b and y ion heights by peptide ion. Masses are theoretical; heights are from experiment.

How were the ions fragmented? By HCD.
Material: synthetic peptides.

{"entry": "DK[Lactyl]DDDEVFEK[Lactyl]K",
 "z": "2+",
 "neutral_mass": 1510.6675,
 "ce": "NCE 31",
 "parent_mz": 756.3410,
 "ions": [[147.113, 64.6, "y1"], [316.150, 64.7, "b2"], [347.229, 100.0, "y2"], [431.177, 19.6, "b3"], [476.271, 43.7, "y3"], [546.204, 16.9, "b4"], [623.340, 72.8, "y4"], [661.231, 4.1, "b5"], [722.408, 17.8, "y5"], [790.274, 10.4, "b6"], [851.451, 29.1, "y6"], [889.342, 1.9, "b7"], [966.478, 21.1, "y7"], [1036.411, 2.0, "b8"], [1081.505, 23.7, "y8"], [1196.532, 88.1, "y9"]]}

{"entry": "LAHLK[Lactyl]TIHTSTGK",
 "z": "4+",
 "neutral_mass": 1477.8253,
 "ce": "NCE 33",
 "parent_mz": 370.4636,
 "ions": [[147.113, 58.9, "y1"], [185.128, 13.6, "b2"], [204.134, 62.0, "y2"], [305.182, 51.8, "y3"], [315.664, 41.9, "y6++"], [322.187, 100.0, "b3"], [372.206, 3.0, "y7++"], [392.214, 60.3, "y4"], [422.730, 3.7, "y8++"], [432.242, 38.4, "y11+++"], [435.271, 8.0, "b4"], [455.921, 8.0, "y12+++"], [493.262, 95.4, "y5"], [493.793, 3.2, "b8++"], [522.788, 31.9, "y9++"], [579.330, 25.3, "y10++"], [630.321, 75.1, "y6"], [635.388, 5.3, "b5"], [647.859, 3.3, "y11++"], [736.435, 18.1, "b6"], [743.405, 22.5, "y7"], [844.452, 48.1, "y8"], [1044.568, 12.9, "y9"]]}

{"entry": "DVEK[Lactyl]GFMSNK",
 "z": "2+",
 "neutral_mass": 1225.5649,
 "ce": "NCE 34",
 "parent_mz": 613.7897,
 "ions": [[147.113, 25.9, "y1"], [215.103, 41.9, "b2"], [261.156, 29.9, "y2"], [344.145, 8.8, "b3"], [348.188, 49.2, "y3"], [442.221, 7.1, "y7++"], [479.228, 38.0, "y4"], [544.261, 2.9, "b4"], [601.283, 3.7, "b5"], [626.297, 15.4, "y5"], [683.318, 100.0, "y6"], [883.434, 50.2, "y7"], [1012.477, 46.2, "y8"]]}

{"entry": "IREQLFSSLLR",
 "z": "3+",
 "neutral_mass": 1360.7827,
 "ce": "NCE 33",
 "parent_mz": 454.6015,
 "ions": [[175.119, 33.3, "y1"], [264.150, 2.9, "b4++"], [270.192, 4.1, "b2"], [288.203, 14.0, "y2"], [399.235, 11.7, "b3"], [401.287, 15.7, "y3"], [488.319, 35.4, "y4"], [527.294, 76.2, "b4"], [575.351, 100.0, "y5"], [640.378, 49.5, "b5"], [722.420, 31.3, "y6"], [787.446, 4.2, "b6"]]}